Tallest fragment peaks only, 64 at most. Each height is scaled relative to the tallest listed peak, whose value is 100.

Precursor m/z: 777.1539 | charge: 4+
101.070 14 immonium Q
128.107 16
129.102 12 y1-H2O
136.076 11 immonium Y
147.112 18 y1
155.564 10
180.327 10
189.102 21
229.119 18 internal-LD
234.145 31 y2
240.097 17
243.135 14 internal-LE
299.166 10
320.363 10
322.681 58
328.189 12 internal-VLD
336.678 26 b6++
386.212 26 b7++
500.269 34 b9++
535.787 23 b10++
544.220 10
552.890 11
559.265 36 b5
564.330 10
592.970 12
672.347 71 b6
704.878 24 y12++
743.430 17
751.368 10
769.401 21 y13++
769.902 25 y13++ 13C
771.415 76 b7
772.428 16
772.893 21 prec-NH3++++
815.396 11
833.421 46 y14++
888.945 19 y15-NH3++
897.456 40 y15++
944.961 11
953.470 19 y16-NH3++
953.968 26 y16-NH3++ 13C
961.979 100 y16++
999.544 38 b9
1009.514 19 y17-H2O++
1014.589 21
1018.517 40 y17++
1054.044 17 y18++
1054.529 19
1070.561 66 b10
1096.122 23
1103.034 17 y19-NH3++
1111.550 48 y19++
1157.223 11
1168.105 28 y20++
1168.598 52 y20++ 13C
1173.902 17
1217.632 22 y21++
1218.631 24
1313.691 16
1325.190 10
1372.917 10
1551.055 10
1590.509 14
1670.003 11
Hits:
1. RTPM[Oxidation]GIVLDALEQQEEGINRLTDYISK: firm
Chemical formula: C133H221N37O46S
Theoretical neutral mass: 3104.5812 Da
Precursor mass error: +1.7 ppm
Cleavages seen: 13 of 26
Neutral mass: 3104.586 Da

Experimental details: Derived from Homo sapiens. The proteins underwent trypsin digestion. Peptide fragmentation: HCD.